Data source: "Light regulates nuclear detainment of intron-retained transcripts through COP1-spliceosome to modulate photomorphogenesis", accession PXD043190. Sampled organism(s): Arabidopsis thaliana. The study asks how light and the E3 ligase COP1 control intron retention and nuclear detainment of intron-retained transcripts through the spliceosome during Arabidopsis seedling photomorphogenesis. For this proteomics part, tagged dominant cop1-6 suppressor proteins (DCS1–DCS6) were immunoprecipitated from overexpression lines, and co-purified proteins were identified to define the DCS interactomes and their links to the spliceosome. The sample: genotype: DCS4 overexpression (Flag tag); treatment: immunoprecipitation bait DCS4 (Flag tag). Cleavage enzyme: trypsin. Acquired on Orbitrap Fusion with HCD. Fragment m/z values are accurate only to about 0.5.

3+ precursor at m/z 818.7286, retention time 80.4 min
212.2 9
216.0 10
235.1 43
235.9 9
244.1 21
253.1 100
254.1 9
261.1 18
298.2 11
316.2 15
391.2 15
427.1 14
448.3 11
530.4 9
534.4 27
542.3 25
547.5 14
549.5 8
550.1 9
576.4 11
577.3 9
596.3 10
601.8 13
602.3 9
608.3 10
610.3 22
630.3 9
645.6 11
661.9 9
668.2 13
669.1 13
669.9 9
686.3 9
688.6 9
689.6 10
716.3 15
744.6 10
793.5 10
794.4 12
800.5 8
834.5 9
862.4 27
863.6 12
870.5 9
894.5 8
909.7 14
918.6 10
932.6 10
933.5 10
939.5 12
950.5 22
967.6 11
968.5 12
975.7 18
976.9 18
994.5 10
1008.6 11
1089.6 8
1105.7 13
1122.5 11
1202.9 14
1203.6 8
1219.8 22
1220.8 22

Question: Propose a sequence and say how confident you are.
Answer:
1. NEFGVWEIFLPNNTDGSPAIPH: almost certain

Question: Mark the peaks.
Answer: y2-H2O at 235.1 | b2 at 244.1 | y2 at 253.1 | b3 at 391.2 | b4 at 448.3 | b5-NH3 at 530.4 | y5 at 534.4 | b5 at 547.5 | y12(2+) at 610.3 | b6-NH3 at 716.3 | y8 at 793.5 | b7 at 862.4 | b7 13C at 863.6 | y9 at 894.5 | b8 at 975.7 | y10 at 1008.6 | y11 or b9 at 1122.5 | y12 at 1219.8

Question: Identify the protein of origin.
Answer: 1,4-alpha-glucan-branching enzyme 2-2, chloroplastic/amyloplastic (SBE2.2, Q9LZS3), residues 210 to 231; the same sequence is also encoded elsewhere (other genes: 1).

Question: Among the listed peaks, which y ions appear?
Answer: y2, y5, y8, y9, y10 and y12.

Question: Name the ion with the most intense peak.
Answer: m/z 253.1, ion y2, the last 2 residues (PH), charge 1+.